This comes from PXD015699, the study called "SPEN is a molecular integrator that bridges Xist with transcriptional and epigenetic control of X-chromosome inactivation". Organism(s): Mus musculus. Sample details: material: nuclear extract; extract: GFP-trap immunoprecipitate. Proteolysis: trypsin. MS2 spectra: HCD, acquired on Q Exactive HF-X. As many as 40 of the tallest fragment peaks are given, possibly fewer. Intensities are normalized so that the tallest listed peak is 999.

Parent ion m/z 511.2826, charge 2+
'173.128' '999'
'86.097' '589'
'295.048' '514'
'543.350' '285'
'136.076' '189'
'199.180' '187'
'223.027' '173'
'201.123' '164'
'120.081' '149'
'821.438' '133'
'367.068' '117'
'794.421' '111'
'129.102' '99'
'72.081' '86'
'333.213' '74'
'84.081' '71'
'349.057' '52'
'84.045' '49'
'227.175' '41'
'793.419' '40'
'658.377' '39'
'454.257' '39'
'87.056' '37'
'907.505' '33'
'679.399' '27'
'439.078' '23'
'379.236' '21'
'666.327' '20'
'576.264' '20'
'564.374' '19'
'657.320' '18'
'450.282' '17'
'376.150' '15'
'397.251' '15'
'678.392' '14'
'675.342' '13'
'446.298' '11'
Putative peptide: SIYDPLSVK
Confidence in the match: high, 99%
Modified residues: none
Formula: C47H76N10O15
Calculated monoisotopic mass: 1020.5492 Da
Mass error: +1.5 ppm
Cleavages seen: 5 of 8
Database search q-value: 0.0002
Neutral mass: 1020.551 Da
Residues the ladder does not order: S1-I2, S7-K9
Peak identities: 173.128 = a2, 86.097 = imm L/I, 543.350 = y5, 136.076 = imm Y, 201.123 = b2, 821.438 = y7, 129.102 = y1-H2O, 72.081 = imm V, 333.213 = y3, 84.081 = imm K-NH3, 658.377 = y6, 576.264 = b5, 376.150 = internal YDP, 446.298 = y4